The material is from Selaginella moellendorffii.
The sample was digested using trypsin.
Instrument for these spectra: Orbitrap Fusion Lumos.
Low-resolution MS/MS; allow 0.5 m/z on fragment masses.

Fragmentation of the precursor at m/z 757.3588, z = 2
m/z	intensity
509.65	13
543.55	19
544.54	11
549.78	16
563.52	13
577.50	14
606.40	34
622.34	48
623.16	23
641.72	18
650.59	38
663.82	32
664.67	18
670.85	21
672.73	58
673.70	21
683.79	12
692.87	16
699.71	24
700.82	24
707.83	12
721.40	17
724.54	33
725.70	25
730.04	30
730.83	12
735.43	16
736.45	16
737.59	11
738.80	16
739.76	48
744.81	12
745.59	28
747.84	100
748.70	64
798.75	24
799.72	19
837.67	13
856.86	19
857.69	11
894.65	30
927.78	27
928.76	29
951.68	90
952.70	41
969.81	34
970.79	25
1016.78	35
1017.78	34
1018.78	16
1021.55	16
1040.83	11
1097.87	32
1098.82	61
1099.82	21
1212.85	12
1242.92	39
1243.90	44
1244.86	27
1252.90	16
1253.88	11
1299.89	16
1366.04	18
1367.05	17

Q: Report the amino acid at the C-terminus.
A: Arginine, i.e. R.

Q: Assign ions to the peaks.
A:
| m/z | ion |
|---|---|
| 577.50 | y4 |
| 724.54 | y5 +M(+15.99) |
| 837.67 | y6 +L |
| 894.65 | y7 +G |
| 951.68 | y8 +G |
| 1098.82 | y9 +F |
| 1212.85 | y10 +N |
| 1299.89 | y11 +S |
| 650.59 | y11^2 |
| 563.52 | b5 |
| 1252.90 | b11 |
| 952.70 | y8 M+1 |
| 1099.82 | y9 M+1 |
| 1253.88 | b11 M+1 |

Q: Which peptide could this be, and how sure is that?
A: {"ITSNFGGLM(+15.99)EWSR": "secure, 99%"}

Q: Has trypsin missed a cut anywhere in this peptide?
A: Missed cleavages: none.

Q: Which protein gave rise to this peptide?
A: Bet v I/Major latex protein domain-containing protein (SELMODRAFT_406131, D8R1D3), residues 22 to 34 (shared; other genes: 1).

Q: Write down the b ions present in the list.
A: b5 and b11.

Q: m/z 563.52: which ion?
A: The peak at m/z 563.52 is assigned to b5, which represents the first 5 residues (ITSNF), charge 1+.